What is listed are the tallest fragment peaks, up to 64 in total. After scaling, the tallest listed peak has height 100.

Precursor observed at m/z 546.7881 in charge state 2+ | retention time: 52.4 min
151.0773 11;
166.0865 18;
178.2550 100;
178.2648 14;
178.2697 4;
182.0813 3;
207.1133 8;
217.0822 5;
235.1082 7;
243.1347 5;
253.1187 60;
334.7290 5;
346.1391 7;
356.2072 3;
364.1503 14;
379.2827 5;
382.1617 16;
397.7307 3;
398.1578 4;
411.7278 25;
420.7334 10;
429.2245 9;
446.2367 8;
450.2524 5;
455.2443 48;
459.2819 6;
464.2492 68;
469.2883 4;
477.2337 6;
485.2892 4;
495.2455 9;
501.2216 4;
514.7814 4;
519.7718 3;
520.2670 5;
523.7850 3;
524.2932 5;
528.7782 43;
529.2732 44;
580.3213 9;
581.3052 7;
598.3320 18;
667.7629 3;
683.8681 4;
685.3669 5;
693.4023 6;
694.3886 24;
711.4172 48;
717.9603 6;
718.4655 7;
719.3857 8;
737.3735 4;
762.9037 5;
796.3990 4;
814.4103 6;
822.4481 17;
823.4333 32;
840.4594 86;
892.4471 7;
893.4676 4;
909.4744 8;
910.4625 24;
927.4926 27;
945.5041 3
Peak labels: 166.0865 y1, 253.1187 y2, 382.1617 y3, 495.2455 y4, 737.3735 y6, 893.4676 y7, 356.2072 b3, 469.2883 b4, 598.3320 b5, 711.4172 b6, 840.4594 b7, 420.7334 b7++, 927.4926 b8, 464.2492 b8++, 235.1082 y2-H2O, 364.1503 y3-H2O, 477.2337 y4-H2O, 580.3213 b5-H2O, 581.3052 b5-NH3, 693.4023 b6-H2O, 694.3886 b6-NH3, 822.4481 b7-H2O, 823.4333 b7-NH3, 411.7278 b7-H2O++, 909.4744 b8-H2O, 910.4625 b8-NH3, 455.2443 b8-H2O++, 217.0822 internal ES, 243.1347 internal IE
Call: QARIEIESF (prob. 0.99)
Modifications: none
Chemical formula: C48H77N13O16
Error: +0.5 ppm
Share of listed intensity explained: 63%
Bond coverage: 7 of 8
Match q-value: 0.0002
Source protein: Endoplasmic reticulum chaperone BiP (HSPA5, P11021)
Neutral mass: 1091.562 Da
Stretches of unproven order: Q1-A2

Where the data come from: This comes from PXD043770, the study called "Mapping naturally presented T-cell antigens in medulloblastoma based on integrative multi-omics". Source organism: Homo sapiens. Sample conditions: material: brain tumor tissue; clinical group: medulloblastoma; extract: HLA class I immunoprecipitation (W6/32). These peptides were analyzed without prior protease digestion. Precursors were fragmented using CID; instrument: Orbitrap Fusion Lumos.